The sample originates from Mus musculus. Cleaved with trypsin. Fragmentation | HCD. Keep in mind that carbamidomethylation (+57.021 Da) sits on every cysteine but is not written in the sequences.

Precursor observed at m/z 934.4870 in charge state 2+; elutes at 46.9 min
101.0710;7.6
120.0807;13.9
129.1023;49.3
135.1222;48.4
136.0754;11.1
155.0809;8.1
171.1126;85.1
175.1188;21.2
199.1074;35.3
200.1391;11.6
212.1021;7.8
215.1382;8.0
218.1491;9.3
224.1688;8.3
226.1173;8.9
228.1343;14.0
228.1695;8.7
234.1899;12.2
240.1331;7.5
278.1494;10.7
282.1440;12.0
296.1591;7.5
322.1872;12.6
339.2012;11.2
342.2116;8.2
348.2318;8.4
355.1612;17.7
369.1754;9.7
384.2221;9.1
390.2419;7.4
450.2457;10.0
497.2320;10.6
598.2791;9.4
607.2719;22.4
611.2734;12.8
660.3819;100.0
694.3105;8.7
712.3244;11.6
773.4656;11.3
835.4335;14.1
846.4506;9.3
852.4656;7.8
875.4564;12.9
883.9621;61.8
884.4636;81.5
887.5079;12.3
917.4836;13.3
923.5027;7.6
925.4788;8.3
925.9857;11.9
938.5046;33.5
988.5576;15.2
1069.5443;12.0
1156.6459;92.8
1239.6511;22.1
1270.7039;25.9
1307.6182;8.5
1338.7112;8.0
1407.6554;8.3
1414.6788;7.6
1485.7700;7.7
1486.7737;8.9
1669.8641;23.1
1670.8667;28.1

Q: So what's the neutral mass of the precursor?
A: In daltons, 1866.959, from (m/z − 1.00728) × 2.

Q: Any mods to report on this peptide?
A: No reportable modification.

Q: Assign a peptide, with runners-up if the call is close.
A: TPPSSQNPATNIPLQFR, probability 0.99

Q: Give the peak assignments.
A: [(175.1188, "y1"), (322.1872, "y2"), (450.2457, "y3"), (660.3819, "y5"), (773.4656, "y6"), (887.5079, "y7"), (988.5576, "y8"), (1156.6459, "y10"), (1485.7700, "y13"), (1669.8641, "y15"), (835.4335, "y15^2+"), (883.9621, "y16^2+"), (199.1074, "b2"), (296.1591, "b3"), (598.2791, "b6"), (712.3244, "b7"), (875.4564, "y16-NH3^2+"), (278.1494, "b3-H2O"), (694.3105, "b7-H2O"), (171.1126, "a2"), (925.4788, "precursor-H2O^2+"), (200.1391, "internal-NI-CO"), (212.1021, "internal-NP"), (228.1343, "internal-NI"), (282.1440, "internal-PPS"), (339.2012, "internal-PLQ"), (369.1754, "internal-PPSS"), (497.2320, "internal-PPSSQ"), (611.2734, "internal-PPSSQN"), (101.0710, "immonium Q"), (120.0807, "immonium F"), (884.4636, "y16^2+ M+1"), (925.9857, "precursor-H2O^2+ M+1"), (1486.7737, "y13 M+1"), (1670.8667, "y15 M+1")]

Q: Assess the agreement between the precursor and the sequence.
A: A theoretical m/z of 934.4867 puts the error at +0.3 ppm.

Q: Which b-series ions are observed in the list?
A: b2, b3, b6 and b7.